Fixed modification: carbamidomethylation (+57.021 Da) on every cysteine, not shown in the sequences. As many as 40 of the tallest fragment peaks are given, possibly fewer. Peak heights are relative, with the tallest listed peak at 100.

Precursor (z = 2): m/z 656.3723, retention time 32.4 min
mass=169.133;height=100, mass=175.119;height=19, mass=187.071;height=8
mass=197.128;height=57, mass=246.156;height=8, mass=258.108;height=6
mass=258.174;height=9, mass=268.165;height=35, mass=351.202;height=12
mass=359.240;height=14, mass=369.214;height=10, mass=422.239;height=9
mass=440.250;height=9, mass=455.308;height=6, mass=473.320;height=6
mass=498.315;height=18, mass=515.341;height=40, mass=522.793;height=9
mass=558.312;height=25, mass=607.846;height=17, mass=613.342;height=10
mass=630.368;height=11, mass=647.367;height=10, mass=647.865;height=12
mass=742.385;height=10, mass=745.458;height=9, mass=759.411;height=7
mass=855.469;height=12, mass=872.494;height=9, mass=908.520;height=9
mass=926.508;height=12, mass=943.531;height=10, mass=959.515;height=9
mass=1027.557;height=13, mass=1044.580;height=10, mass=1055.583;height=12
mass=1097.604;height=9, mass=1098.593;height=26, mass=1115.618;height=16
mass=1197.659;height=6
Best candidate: PVATALEDLRAR, probability 99%
Modifications: none; Monoisotopic mass: 1310.7306 Da; Intensity explained: 86%; Residues the ladder does not order: L9-R10
Marked peaks:
- 169.133: a2
- 175.119: y1
- 197.128: b2
- 246.156: y2
- 268.165: b3
- 351.202: b4-H2O
- 369.214: b4
- 422.239: b5-H2O
- 440.250: b5
- 498.315: y4-NH3
- 515.341: y4
- 522.793: y9++
- 558.312: y10++
- 607.846: y11++
- 613.342: y5-NH3
- 630.368: y5
- 647.367: parent-H2O++
- 647.865: parent-NH3++
- 742.385: y6-NH3
- 759.411: y6
- 855.469: y7-NH3
- 872.494: y7
- 926.508: y8-NH3
- 943.531: y8
- 1027.557: y9-NH3
- 1044.580: y9
- 1097.604: y10-H2O
- 1098.593: y10-NH3
- 1115.618: y10
- 1197.659: y11-NH3

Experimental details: Recorded for this sample: run type: standard. Fragmented using HCD. No biological sample was used; the peptides were synthesised.